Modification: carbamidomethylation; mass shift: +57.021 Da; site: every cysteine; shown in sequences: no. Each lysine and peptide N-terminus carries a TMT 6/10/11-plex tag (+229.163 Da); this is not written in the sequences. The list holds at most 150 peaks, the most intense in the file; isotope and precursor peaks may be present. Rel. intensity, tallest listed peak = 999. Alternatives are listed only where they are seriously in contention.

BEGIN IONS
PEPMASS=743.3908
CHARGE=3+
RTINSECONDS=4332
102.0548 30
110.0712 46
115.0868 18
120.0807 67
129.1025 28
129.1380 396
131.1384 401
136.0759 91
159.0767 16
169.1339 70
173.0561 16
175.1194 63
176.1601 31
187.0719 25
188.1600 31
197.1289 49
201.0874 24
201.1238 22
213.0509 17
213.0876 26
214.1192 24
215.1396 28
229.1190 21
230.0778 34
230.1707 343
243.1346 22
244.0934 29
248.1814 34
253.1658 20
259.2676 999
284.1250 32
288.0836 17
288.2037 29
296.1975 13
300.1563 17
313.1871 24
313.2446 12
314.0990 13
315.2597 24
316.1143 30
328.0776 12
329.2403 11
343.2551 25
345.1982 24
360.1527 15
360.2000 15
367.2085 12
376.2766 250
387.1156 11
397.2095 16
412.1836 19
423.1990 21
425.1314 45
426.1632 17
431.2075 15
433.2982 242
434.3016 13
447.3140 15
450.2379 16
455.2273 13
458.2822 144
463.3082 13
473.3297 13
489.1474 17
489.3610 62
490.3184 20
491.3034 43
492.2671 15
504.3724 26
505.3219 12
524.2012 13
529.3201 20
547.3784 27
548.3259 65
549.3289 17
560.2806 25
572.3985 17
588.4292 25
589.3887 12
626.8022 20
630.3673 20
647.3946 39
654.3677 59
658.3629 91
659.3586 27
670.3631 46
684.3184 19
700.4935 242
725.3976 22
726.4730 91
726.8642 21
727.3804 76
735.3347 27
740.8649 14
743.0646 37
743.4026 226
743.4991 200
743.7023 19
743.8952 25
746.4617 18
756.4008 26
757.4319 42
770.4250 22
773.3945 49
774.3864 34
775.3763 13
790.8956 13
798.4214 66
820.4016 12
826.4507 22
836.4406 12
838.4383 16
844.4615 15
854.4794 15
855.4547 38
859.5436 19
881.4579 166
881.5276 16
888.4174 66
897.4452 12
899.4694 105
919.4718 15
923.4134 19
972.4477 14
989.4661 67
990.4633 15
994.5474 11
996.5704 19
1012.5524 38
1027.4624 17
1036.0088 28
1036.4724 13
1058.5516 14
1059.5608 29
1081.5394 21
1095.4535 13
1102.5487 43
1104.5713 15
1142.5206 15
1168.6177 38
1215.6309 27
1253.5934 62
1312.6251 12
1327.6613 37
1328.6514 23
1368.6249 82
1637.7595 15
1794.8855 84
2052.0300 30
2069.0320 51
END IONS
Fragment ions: 102.0548 (imm. E), 129.1380 (reporter), 131.1384 (reporter), 175.1194 (y1), 230.1707 (whole tag), 345.1982 (b1), 360.2000 (y3), 458.2822 (b2), 560.2806 (y5), 670.3631 (b4), 727.3804 (b5), 743.0646 (precursor(3+)), 743.4026 (precursor(3+)+i), 770.4250 (a6), 773.3945 (y7), 798.4214 (b6), 881.4579 (b7-18), 888.4174 (y8), 899.4694 (b7), 972.4477 (y9-17), 989.4661 (y9), 990.4633 (y9+i), 994.5474 (b8-18), 1012.5524 (b8), 1102.5487 (y10), 1215.6309 (y11)
Match: DLPDGATIILTN[Deamidated]NVAEQGR as its M+1 isotope
Estimated probability: 0.80
Not ruled out: DLPDGATIILTNN[Deamidated]VAEQGR as its M+1 isotope (0.05)
Protein match: Methionine-binding lipoprotein MetQ (metQ, O32167)
Precursor neutral mass: 2227.151 Da (M+1 peak)

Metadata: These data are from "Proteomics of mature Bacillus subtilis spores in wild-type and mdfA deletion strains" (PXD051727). The analysed material came from Bacillus subtilis PY79. Conditions of this sample: strain: PY79; material: mature spores; extract: high pH reversed-phase peptide fraction; fraction: 1. Cleaved with trypsin. Tandem mass spectra were obtained on Orbitrap Fusion.